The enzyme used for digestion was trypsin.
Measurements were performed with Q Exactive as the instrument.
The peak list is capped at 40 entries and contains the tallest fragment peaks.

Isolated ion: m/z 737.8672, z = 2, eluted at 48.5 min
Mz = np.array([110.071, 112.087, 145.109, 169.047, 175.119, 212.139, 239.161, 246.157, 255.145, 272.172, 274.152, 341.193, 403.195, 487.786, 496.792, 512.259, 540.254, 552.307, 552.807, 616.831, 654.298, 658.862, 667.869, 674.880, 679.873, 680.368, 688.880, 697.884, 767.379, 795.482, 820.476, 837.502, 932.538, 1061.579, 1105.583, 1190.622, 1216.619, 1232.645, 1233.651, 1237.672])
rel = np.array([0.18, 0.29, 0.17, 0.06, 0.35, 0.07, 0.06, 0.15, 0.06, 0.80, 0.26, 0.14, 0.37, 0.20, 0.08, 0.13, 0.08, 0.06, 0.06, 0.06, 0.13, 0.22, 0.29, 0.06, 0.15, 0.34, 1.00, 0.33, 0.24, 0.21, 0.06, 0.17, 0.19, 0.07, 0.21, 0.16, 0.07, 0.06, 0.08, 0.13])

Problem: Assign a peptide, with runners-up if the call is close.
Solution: [+144.1021]-EEHGGLIRS[+79.9663]PR 0.99

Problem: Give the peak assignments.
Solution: {"y1+": 175.119, "y2+": 272.172, "b1+": 274.152, "b2+": 403.195, "b3+": 540.254, "b5+": 654.298, "b6+": 767.379, "y2-NH3+": 255.145, "y3-H3PO4+": 341.193, "y8-H3PO4+": 837.502, "y9-H3PO4++": 487.786, "y10-H3PO4++": 552.307, "b9-H3PO4+": 1105.583, "a1+": 246.157, "a3+": 512.259, "precursor-H3PO4++": 688.880, "imm(H)": 110.071, "imm(R-NH3)": 112.087, "whole tag": 145.109, "y10-H3PO4++ 13C": 552.807}

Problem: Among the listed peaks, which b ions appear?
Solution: b1, b2, b3, b5 and b6.

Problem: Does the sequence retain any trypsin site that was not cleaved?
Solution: The number of missed sites is 1: after R8.